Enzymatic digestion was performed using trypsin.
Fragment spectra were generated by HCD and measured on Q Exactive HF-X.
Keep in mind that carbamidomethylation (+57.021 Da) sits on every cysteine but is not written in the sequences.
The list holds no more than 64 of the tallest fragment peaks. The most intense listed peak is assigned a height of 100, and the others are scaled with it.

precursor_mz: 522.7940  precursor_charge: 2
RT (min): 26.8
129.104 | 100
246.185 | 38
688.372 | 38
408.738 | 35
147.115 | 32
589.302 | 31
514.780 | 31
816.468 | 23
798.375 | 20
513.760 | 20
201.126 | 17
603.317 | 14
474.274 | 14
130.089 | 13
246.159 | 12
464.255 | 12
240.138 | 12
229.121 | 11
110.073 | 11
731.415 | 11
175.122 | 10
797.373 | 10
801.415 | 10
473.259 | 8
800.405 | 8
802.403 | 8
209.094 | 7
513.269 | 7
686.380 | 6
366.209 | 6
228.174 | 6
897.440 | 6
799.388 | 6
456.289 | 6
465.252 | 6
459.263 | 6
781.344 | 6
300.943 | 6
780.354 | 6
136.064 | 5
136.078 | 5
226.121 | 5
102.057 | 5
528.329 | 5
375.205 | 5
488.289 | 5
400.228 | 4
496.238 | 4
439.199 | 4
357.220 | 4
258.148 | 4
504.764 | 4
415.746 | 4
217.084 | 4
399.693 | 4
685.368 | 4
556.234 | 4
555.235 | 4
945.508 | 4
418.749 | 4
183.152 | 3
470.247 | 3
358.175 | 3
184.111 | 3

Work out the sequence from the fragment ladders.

Precursor at m/z 522.7940 and 2+, hence neutral mass 1043.573 Da.

y ladder (C-terminus first), start = water + proton (19.018):
y1 175.122: +156.104 = R
y2 246.159: +71.037 = A
y3 375.205: +129.046 = E
y4 474.274: +99.069 = V
y5 589.302: +115.028 = D
y6 688.372: +99.070 = V
y7 816.468: +128.096 = K
y8 945.508: +129.040 = E
Mass difference, last y ion to MH+: 99.07 = V

Take a proton (1.007) as the start and read the b series from the N-terminus:
b2 229.121: +228.114 = a gap (could be D + L/I, or E + V, in either order)
b3 357.220: +128.099 = K
b4 456.289: +99.069 = V

Result: VEKVDVEAR, 1043.561 Da (calculated).

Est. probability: 99%
Fragment assignments:
  102.06 immonium E
  175.12 y1
  201.13 a2
  229.12 b2
  246.16 y2
  357.22 b3
  358.18 y3-NH3
  375.21 y3
  400.23 y7-NH3^2
  408.74 y7^2
  456.29 b4
  464.26 y8-H2O^2
  473.26 y8^2
  474.27 y4
  589.30 y5
  688.37 y6
  816.47 y7
  945.51 y8